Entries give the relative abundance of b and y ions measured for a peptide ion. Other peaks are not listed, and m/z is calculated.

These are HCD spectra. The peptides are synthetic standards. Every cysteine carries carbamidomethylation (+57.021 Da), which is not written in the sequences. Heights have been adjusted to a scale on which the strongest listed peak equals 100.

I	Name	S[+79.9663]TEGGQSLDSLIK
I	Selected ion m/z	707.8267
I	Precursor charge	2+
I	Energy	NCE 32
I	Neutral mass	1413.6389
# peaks
147.113(30) [y1]
260.197(21) [y2]
269.053(6) [b2]
373.281(6) [y3]
398.096(3) [b3]
460.313(24) [y4]
573.804(2) [y11++]
575.340(23) [y5]
688.424(15) [y6]
775.456(54) [y7]
903.515(11) [y8]
960.536(29) [y9]
1017.557(100) [y10]
1146.600(13) [y11]
1247.648(2) [y12]

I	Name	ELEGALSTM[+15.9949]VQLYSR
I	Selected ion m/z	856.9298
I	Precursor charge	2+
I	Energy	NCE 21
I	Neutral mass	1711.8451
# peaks
175.119(8) [y1]
243.134(8) [b2]
262.151(30) [y2]
372.177(9) [b3]
425.214(33) [y3]
429.198(3) [b4]
500.235(33) [b5]
538.298(26) [y4]
550.774(1) [y9++]
607.316(5) [y10++]
613.319(39) [b6]
642.834(1) [y11++]
666.357(25) [y5]
671.345(9) [y12++]
700.351(12) [b7]
735.867(36) [y13++]
765.425(19) [y6]
792.409(3) [y14++]
801.399(2) [b8]
912.461(19) [y7]
948.434(6) [b9]
1013.508(36) [y8]
1047.503(12) [b10]
1100.541(100) [y9]
1175.561(9) [b11]
1213.625(48) [y10]
1284.662(6) [y11]
1288.645(10) [b12]
1341.683(19) [y12]
1451.709(7) [b13]
1470.726(5) [y13]
1538.741(2) [b14]

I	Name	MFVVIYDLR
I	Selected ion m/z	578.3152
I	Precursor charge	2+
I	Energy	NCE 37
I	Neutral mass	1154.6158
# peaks
175.119(15) [y1]
279.116(65) [b2]
288.203(100) [y2]
378.185(21) [b3]
403.230(5) [y3]
477.253(2) [b4]
566.293(17) [y4]
679.377(41) [y5]
778.446(57) [y6]
877.514(49) [y7]
1024.583(12) [y8]

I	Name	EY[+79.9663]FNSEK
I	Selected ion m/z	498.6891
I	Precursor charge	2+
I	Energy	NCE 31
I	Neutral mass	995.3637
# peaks
147.113(76) [y1]
276.155(25) [y2]
363.187(100) [y3]
373.080(13) [b2]
477.230(70) [y4]
520.148(2) [b3]
624.299(91) [y5]
867.328(21) [y6]

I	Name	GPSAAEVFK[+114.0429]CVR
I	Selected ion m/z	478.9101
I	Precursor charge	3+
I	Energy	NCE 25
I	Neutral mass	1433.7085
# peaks
155.081(41) [b2]
175.119(19) [y1]
242.114(13) [b3]
274.187(10) [y2]
313.151(5) [b4]
338.682(16) [y4++]
384.188(7) [b5]
412.216(58) [y5++]
434.218(62) [y3]
461.750(19) [y6++]
513.230(13) [b6]
526.271(15) [y7++]
561.790(44) [y8++]
597.308(28) [y9++]
612.299(20) [b7]
640.824(100) [y10++]
676.356(55) [y4]
689.351(12) [y11++]
759.367(5) [b8]
823.424(75) [y5]
922.493(26) [y6]
1051.535(13) [y7]
1122.572(4) [y8]

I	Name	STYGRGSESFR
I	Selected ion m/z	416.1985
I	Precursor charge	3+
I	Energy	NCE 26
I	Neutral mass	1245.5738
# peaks
175.119(1) [y1]
189.087(7) [b2]
409.219(2) [y3]
448.223(19) [y8++]
529.754(100) [y9++]
580.278(12) [y10++]
682.315(1) [y6]

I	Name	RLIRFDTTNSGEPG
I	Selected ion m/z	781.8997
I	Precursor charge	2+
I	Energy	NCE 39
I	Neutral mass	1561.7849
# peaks
173.092(100) [y2]
270.192(10) [b2]
383.277(7) [b3]
451.764(1) [b7++]
502.288(1) [b8++]
539.378(2) [b4]
559.309(8) [b9++]
602.825(4) [b10++]
631.336(10) [b11++]
686.446(2) [b5]
695.857(17) [b12++]
744.384(2) [b13++]
801.473(5) [b6]
1117.611(1) [b9]
1261.665(1) [b11]
1390.707(2) [b12]
1406.691(1) [y13]

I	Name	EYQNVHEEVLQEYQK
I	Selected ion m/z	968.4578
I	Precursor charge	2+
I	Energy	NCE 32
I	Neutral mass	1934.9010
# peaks
147.113(31) [y1]
275.171(41) [y2]
293.113(17) [b2]
421.172(44) [b3]
438.235(78) [y3]
535.215(37) [b4]
567.277(50) [y4]
621.293(10) [b10++]
634.283(34) [b5]
651.820(25) [y10++]
695.336(42) [y5]
701.354(7) [y11++]
749.844(16) [b12++]
758.376(11) [y12++]
771.342(39) [b6]
808.420(49) [y6]
822.405(15) [y13++]
895.405(5) [b14++]
900.385(32) [b7]
903.936(9) [y14++]
907.488(21) [y7]
1029.427(52) [b8]
1036.531(35) [y8]
1128.496(72) [b9]
1165.573(53) [y9]
1241.580(44) [b10]
1302.632(100) [y10]
1369.638(26) [b11]
1401.701(13) [y11]
1498.681(30) [b12]
1515.744(14) [y12]
1661.744(8) [b13]

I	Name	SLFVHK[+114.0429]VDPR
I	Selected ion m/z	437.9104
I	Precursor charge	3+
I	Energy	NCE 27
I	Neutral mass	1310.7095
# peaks
175.119(3) [y1]
201.123(12) [b2]
272.172(100) [y2]
348.192(1) [b3]
387.199(1) [y3]
433.236(5) [y6++]
482.770(3) [y7++]
486.267(2) [y4]
556.304(19) [y8++]
612.846(2) [y9++]
728.405(3) [y5]
865.464(3) [y6]